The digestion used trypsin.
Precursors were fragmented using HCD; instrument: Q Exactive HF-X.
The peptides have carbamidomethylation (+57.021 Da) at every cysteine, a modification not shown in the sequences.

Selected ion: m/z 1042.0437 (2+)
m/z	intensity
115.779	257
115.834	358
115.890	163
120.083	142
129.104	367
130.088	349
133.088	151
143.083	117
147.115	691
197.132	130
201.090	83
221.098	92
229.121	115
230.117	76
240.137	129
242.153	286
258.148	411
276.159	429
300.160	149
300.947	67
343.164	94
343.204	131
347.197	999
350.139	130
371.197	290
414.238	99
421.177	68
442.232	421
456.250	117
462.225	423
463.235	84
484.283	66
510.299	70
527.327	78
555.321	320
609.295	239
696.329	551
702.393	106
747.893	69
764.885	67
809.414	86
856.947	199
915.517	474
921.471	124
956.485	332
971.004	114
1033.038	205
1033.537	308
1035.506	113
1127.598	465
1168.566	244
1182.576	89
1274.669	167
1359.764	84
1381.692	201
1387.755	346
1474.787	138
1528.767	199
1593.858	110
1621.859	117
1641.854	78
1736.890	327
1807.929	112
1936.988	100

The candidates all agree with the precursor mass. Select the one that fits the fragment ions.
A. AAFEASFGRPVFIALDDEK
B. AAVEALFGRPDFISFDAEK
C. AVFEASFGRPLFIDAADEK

It is B, AAVEALFGRPDFISFDAEK.

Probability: 99%
Ions assigned: 120.083 -> immonium F, 129.104 -> y1-H2O, 130.088 -> y1-NH3, 143.083 -> b2, 147.115 -> y1, 201.090 -> int(EA), 229.121 -> int(VE), 242.153 -> b3, 258.148 -> y2-H2O, 276.159 -> y2, 300.160 -> int(AVE), 343.204 -> a4, 347.197 -> y3, 350.139 -> int(SFD), 371.197 -> b4, 414.238 -> a5, 421.177 -> int(SFDA), 442.232 -> b5, 462.225 -> y4, 527.327 -> a6, 555.321 -> b6, 609.295 -> y5, 696.329 -> y6, 702.393 -> b7, 764.885 -> y13 2+, 809.414 -> y7, 856.947 -> y15 2+, 915.517 -> b9, 921.471 -> y16 2+, 956.485 -> y8, 971.004 -> y17 2+, 1033.038 -> parent-H2O 2+, 1033.537 -> parent-NH3 2+, 1127.598 -> b11, 1168.566 -> y10, 1274.669 -> b12, 1359.764 -> a13, 1381.692 -> y12, 1387.755 -> b13, 1474.787 -> b14, 1528.767 -> y13, 1593.858 -> a15, 1621.859 -> b15, 1641.854 -> y14, 1736.890 -> b16, 1807.929 -> b17